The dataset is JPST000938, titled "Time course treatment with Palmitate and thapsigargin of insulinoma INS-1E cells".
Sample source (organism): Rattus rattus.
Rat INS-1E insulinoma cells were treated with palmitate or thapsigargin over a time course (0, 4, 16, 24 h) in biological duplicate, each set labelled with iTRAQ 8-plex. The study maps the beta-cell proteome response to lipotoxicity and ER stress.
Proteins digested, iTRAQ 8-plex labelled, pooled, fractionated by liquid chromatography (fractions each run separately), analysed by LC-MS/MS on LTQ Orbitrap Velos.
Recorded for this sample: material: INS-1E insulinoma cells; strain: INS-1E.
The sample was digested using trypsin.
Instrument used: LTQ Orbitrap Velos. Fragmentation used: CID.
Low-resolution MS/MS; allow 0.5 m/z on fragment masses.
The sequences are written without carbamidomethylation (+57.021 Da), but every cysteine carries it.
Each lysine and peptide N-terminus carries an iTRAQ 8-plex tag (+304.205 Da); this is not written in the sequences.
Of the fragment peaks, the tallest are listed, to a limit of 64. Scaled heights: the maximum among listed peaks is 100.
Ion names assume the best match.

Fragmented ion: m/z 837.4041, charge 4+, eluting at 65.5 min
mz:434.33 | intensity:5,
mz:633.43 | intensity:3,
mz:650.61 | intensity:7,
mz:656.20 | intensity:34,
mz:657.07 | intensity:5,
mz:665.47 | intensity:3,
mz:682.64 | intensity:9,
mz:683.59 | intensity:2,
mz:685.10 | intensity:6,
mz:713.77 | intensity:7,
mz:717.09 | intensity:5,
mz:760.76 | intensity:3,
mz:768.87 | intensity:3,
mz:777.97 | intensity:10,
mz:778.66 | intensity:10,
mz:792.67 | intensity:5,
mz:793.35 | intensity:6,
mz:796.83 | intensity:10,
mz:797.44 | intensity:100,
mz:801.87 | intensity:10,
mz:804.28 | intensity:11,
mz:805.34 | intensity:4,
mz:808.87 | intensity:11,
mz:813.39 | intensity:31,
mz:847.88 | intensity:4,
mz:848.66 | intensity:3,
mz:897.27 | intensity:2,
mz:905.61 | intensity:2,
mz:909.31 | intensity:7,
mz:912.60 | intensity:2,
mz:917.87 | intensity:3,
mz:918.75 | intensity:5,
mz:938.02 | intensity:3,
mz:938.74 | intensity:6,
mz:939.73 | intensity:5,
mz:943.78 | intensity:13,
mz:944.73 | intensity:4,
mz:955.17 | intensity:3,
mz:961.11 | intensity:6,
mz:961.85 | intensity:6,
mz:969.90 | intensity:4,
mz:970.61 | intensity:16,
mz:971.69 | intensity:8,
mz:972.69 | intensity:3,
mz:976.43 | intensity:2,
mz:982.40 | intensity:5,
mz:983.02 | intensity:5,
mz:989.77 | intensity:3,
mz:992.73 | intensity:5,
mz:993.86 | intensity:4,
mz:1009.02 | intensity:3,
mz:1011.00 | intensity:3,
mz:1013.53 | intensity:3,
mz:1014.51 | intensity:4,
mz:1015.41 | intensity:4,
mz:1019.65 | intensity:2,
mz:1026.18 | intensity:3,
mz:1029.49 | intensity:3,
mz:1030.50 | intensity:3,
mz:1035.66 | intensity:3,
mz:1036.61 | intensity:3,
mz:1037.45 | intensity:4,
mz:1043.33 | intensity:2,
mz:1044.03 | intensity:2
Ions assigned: 970.61 = y9 | 777.97 = y14^2 | 434.33 = b1 | 633.43 = b3 | 682.64 = b9^2 | 943.78 = y17-98^2 | 912.60 = b13-98^2 | 969.90 = b14-98^2 | 656.20 = y12^2 or y17-18^3 | 813.39 = precursor-98^4 | 971.69 = y9 M+1
Match: EAQVNVRM[Oxidation]DS[Phospho]FDEDLARPSGLLAQER
Reliability: 75%
Observed mass: 3345.587 Da